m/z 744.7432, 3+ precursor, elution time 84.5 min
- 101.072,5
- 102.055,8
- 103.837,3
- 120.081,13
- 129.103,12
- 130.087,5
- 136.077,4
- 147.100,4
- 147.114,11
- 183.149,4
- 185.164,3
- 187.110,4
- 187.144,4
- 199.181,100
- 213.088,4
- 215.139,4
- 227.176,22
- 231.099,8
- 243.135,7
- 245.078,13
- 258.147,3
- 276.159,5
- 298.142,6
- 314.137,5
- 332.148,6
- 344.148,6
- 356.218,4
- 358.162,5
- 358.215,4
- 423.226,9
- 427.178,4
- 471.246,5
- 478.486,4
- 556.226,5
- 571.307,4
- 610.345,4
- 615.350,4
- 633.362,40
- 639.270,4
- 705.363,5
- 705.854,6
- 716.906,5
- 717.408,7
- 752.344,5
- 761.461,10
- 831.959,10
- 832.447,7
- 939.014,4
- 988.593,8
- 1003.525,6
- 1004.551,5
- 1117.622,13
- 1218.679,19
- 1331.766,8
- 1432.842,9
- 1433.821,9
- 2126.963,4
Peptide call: LIEDVTETLTENLKPIFEK
Posterior probability: 0.99
Could also be: nothing close
Modifications: none
Molecular formula: C101H166N22O34
Share of listed intensity explained: 79%
Bond coverage: 14 of 18
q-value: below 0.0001
Source protein: Translation initiation factor IF-2, mitochondrial (IFM1, P25038)
Position in protein: 555-573
Order not fixed by the main ion series: T6-E7, N12-L13, P15-I16
What each peak is:
- 101.072,5 = ?
- 102.055,8 = immonium E
- 103.837,3 = ?
- 120.081,13 = immonium F
- 129.103,12 = y1-H2O
- 130.087,5 = y1-NH3
- 136.077,4 = ?
- 147.100,4 = ?
- 147.114,11 = y1
- 183.149,4 = ?
- 185.164,3 = ?
- 187.110,4 = ?
- 187.144,4 = int TL-CO
- 199.181,100 = a2
- 213.088,4 = int TE-H2O
- 215.139,4 = int TL
- 227.176,22 = b2
- 231.099,8 = int TE
- 243.135,7 = int IE
- 245.078,13 = int ED
- 258.147,3 = y2-H2O
- 276.159,5 = y2
- 298.142,6 = ?
- 314.137,5 = int TET-H2O
- 332.148,6 = int TET
- 344.148,6 = int EDV
- 356.218,4 = b3
- 358.162,5 = int IED
- 358.215,4 = int PIF
- 423.226,9 = y3
- 427.178,4 = ?
- 471.246,5 = b4
- 478.486,4 = ?
- 556.226,5 = ?
- 571.307,4 = ?
- 610.345,4 = ?
- 615.350,4 = y5-H2O
- 633.362,40 = y5
- 639.270,4 = ?
- 705.363,5 = ?
- 705.854,6 = ?
- 716.906,5 = y12(2+)
- 717.408,7 = y12(2+) M+1
- 752.344,5 = ?
- 761.461,10 = y6
- 831.959,10 = y14(2+)
- 832.447,7 = ?
- 939.014,4 = y16(2+)
- 988.593,8 = y8
- 1003.525,6 = y17(2+)
- 1004.551,5 = ?
- 1117.622,13 = y9
- 1218.679,19 = y10
- 1331.766,8 = y11
- 1432.842,9 = ?
- 1433.821,9 = ?
- 2126.963,4 = ?

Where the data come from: Organism(s): Saccharomyces cerevisiae. Sample details: material: mitochondria; genotype: wild type; method: Orbitrap Exploris 480, DDA positive mode. The peptides come from proteins digested with trypsin. Peptide fragmentation: HCD.